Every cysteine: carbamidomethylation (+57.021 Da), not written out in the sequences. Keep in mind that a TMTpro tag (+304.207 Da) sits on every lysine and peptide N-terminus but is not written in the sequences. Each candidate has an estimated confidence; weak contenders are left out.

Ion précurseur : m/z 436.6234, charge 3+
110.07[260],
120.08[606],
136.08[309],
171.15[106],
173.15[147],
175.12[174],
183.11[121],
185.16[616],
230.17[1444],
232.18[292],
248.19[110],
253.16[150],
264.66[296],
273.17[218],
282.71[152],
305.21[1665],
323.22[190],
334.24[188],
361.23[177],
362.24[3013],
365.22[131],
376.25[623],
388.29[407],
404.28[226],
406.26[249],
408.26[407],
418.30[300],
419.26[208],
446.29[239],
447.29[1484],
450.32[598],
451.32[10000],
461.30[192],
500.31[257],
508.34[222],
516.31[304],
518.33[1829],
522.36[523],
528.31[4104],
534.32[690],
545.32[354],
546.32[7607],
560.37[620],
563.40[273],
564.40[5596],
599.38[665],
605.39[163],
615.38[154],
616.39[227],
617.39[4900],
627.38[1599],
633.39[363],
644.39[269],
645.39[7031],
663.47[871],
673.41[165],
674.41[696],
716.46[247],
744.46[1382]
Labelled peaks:
m/z 282.71: y2++
m/z 305.21: whole tag
m/z 334.24: a1
m/z 362.24: b1
m/z 451.32: y1
m/z 518.33: a3
m/z 528.31: b3-H2O
m/z 546.32: b3
m/z 564.40: y2
m/z 617.39: a4
m/z 627.38: b4-H2O
m/z 645.39: b4
m/z 663.47: y3
m/z 716.46: a5
m/z 744.46: b5
Possible sequences:
1. GPSVVLK (95%)
Modifications: only the fixed ones
Chemical formula: C48[13C]14H108N10[15N]4O15
Monoisotopic mass: 1306.8470 Da
Precursor error: +1.1 ppm
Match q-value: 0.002
Protein: Collagen alpha-3(VI) chain (Col6a3, E9PWQ3)
Protein positions: 1147-1153

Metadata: Source organism: Mus musculus. Conditions of this sample: material: chondrocytes; extract: total protein (unenriched); fraction: 04. Protease: trypsin. The experiment used Orbitrap Fusion Lumos as its mass spectrometer.